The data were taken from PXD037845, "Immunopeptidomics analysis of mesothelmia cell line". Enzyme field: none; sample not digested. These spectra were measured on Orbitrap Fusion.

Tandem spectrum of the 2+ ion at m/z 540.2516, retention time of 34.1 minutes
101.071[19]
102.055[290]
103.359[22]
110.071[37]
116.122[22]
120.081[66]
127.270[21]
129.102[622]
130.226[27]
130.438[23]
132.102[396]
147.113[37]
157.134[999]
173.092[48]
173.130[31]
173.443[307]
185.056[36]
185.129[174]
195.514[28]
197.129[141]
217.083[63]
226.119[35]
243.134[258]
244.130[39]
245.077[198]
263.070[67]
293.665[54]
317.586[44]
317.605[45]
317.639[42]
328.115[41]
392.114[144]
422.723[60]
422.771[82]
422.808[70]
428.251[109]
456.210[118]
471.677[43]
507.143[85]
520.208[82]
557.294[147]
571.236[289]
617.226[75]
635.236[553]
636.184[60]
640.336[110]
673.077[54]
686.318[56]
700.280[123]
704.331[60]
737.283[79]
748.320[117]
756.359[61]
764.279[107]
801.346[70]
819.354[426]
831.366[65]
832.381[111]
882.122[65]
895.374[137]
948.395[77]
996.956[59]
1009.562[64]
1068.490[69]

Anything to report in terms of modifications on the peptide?
Reportable modification: yes; oxidation on M6.

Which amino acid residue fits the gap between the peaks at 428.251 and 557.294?
The step is 129.043; glutamate (E) has residue mass 129.043 and matches it.

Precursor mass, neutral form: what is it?
Result 1078.489 Da; calc: (m/z − 1.00728) × 2.

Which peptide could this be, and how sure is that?
ALKDEM[Oxidation]DEL - 99%

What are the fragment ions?
y1 = 132.102, y7 = 895.374, b2 = 185.129, b4 = 428.251, b5 = 557.294, b6 = 704.331, b7 = 819.354, b8 = 948.395, y2-H2O = 243.134, b6-CH4SO = 640.336, b6-H2O = 686.318, b7-H2O = 801.346, a2 = 157.134, internal-DEM[Oxidation] = 392.114, internal-DEM[Oxidation]D = 507.143, internal-KDEM[Oxidation] = 520.208, immonium E = 102.055

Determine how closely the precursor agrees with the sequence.
The calculated m/z is 540.2499, so the error is +3.2 ppm.

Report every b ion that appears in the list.
b2, b4, b5, b6, b7 and b8.

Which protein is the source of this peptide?
Protein Hook homolog 2 (HOOK2, Q96ED9), residues 292 to 300.

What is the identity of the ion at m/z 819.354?
The identity of the m/z 819.354 peak is b7: the first 7 residues (ALKDEMD), charge 1+.